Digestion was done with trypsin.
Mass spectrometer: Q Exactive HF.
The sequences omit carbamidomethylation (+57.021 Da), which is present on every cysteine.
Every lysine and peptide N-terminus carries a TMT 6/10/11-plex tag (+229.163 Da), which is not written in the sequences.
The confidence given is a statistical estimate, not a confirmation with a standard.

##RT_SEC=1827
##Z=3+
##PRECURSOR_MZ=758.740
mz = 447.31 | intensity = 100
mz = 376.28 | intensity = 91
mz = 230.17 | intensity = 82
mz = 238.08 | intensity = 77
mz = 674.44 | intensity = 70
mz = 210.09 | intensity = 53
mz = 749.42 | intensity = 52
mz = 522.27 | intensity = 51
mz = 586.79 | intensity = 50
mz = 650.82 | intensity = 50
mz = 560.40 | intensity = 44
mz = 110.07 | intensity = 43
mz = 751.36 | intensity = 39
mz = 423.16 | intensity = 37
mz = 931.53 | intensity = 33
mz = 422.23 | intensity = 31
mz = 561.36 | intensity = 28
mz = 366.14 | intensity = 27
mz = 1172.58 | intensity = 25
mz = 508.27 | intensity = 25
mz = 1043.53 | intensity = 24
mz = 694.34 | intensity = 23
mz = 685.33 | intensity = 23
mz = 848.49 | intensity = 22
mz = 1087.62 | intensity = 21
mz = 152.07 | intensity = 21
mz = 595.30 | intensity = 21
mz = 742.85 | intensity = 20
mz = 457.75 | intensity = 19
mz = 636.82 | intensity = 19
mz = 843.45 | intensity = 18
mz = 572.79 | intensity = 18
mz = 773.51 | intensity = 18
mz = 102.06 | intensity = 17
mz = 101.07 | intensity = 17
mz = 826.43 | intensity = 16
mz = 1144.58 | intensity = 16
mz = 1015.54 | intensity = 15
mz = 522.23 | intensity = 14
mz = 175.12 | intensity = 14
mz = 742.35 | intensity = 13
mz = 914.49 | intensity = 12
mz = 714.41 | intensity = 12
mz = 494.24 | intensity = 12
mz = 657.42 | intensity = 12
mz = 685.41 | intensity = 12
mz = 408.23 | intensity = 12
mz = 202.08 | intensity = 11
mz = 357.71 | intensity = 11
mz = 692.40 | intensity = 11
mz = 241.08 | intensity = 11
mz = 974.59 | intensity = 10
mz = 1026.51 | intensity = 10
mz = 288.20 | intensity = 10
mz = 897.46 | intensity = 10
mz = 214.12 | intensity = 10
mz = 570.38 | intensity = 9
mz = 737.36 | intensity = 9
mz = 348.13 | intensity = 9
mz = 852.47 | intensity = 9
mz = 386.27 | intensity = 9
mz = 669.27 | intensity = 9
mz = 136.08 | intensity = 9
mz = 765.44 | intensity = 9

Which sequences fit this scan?
RQAEEAEEQSNVNLAK
Est. probability: 90%

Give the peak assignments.
y1 376.28, y2 447.31, y3 560.40, y4 674.44, y5 773.51, y7 974.59, b1 386.27, b4 714.41, b4++ 357.71, b5 843.45, b5++ 422.23, b6 914.49, b6++ 457.75, b7 1043.53, b7++ 522.27, b8 1172.58, b8++ 586.79, b9++ 650.82, b10++ 694.34, b11++ 751.36, y4-NH3 657.42, b5-NH3 826.43, b6-NH3 897.46, b7-NH3 1026.51, b10-H2O++ 685.33, b11-H2O++ 742.35, b11-NH3++ 742.85, a7 1015.54, a8 1144.58, internal-SN 202.08, internal-NV 214.12, immonium Q 101.07, immonium E 102.06, intact tag 230.17

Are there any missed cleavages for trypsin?
Yes; the enzyme missed 1, after R1.

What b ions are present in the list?
b1, b4, b5, b6, b7, b8, b9, b10 and b11.